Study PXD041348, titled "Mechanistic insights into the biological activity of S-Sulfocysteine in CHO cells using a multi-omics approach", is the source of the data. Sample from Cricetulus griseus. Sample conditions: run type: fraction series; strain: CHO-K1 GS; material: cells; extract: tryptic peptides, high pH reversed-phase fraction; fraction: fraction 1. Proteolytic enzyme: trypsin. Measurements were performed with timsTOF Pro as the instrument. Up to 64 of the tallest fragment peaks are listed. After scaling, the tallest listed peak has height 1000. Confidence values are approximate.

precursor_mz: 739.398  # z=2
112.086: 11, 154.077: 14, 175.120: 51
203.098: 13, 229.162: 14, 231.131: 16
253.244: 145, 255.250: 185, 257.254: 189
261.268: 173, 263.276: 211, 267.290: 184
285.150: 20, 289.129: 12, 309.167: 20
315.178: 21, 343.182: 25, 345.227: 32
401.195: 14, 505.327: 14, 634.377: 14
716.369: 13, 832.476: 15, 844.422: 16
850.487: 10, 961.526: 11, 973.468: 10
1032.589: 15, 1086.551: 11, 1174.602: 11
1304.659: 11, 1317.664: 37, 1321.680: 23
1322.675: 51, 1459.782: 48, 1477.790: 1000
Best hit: [TMTpro]-SLEQAQAAAER
Posterior probability: 0.90
PTMs: a TMTpro tag on the N-terminus; Elemental formula: C55[13C]7H105N17[15N]2O22; Share of listed intensity explained: 43%; Cleavages seen: 6 of 10; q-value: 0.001; Precursor neutral mass: 1476.781 Da; Order not fixed by the main ion series: A5-Q6, A7-E10
Explained peaks:
112.086  imm R-NH3
175.120  y1
505.327  b2
634.377  b3
716.369  y7
844.422  y8
961.526  b6
973.468  y9
1086.551  y10
1477.790  precursor